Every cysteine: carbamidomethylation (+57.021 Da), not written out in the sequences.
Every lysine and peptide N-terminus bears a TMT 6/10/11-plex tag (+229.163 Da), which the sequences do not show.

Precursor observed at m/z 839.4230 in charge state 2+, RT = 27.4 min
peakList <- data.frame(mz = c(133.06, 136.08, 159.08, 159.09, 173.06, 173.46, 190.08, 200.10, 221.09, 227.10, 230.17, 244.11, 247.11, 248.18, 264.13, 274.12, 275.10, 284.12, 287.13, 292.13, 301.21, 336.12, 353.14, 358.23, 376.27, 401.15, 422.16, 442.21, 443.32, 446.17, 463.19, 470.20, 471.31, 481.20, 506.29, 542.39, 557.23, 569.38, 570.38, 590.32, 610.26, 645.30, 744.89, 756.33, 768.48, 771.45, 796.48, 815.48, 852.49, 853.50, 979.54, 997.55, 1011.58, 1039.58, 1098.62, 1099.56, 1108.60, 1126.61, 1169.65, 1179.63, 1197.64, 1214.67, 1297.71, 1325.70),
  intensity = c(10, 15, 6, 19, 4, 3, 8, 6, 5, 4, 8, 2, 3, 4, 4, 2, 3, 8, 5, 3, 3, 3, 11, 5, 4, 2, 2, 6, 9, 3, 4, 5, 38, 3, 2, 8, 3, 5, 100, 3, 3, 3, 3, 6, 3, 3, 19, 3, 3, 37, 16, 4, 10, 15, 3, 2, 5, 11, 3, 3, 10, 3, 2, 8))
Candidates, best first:
1. AGIVPEGWSAQYGN (very strong)
Modifications: only the fixed ones | Elemental formula: C73[13C]4H113N18[15N]O23 | Bond coverage: 12 of 13 | Measured neutral mass: 1676.831 Da
Explained peaks: {"y1": 133.06, "imm. Y": 136.08, "internal-SA": 159.08, "imm. W": 159.09, "y2-NH3": 173.06, "y2": 190.08, "internal-AQ": 200.10, "internal-YG": 221.09, "internal-PE": 227.10, "cleaved tag": 230.17, "internal-GW": 244.11, "internal-QY-CO": 264.13, "internal-WS": 274.12, "internal-PEG": 284.12, "internal-SAQ": 287.13, "internal-QY": 292.13, "b1": 301.21, "y3-NH3": 336.12, "y3": 353.14, "b2": 358.23, "a3": 443.32, "y4-H2O": 463.19, "internal-PEGW": 470.20, "b3": 471.31, "y4": 481.20, "a4": 542.39, "internal-PEGWS": 557.23, "b4": 570.38, "a6": 768.48, "b6": 796.48, "b7": 853.50, "a8": 1011.58, "b8": 1039.58, "a9": 1098.62, "b9-H2O": 1108.60, "b9": 1126.61, "a10": 1169.65, "b10-H2O": 1179.63, "b10": 1197.64, "a11": 1297.71, "b11": 1325.70}

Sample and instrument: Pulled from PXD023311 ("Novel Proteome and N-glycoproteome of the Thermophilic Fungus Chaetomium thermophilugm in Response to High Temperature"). Sample species: Thermochaetoides thermophila. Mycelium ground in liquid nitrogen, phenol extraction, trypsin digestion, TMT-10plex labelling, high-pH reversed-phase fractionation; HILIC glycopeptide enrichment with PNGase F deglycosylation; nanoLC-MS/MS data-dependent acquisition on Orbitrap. The sample: strain: CGMCC 3.17990; material: mycelium; medium: CCM medium; time: 3 days growth; temperature: 30, 50 and 55 °C mixed in one TMT set; fraction: 3. The sample was digested using trypsin. Instrument: Q Exactive Plus, HCD.